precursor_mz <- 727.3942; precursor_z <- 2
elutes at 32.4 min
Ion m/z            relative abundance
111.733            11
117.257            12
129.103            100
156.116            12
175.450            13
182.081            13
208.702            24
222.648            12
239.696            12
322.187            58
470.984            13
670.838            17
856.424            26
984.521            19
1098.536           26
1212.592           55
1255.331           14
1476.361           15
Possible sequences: {"LKNNKEYLEFR": "secure"}
Modifications: none
Calculated monoisotopic mass: 1452.7725 Da
Matched intensity: 44%
Cleavages seen: 6 of 10
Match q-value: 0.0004
Source protein: Protein NipSnap homolog 1 (NIPSNAP1, Q9BPW8)
Protein positions: 142-152
Taxon: Homo sapiens
Precursor neutral mass: 1452.774 Da
Order not fixed by the main ion series: E6-E9, F10-R11
Explained peaks:
322.187 → y2+
670.838 → y10++
856.424 → y6+
984.521 → y7+
1098.536 → y8+
1212.592 → y9+

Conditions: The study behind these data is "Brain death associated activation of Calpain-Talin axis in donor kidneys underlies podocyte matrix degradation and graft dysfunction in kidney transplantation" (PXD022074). Biological source: Homo sapiens. Sample conditions: run type: fraction series; material: kidney cortex biopsy, pooled; fraction: gel slice 18. Protease for the digest: trypsin. Instrument = Q Exactive HF.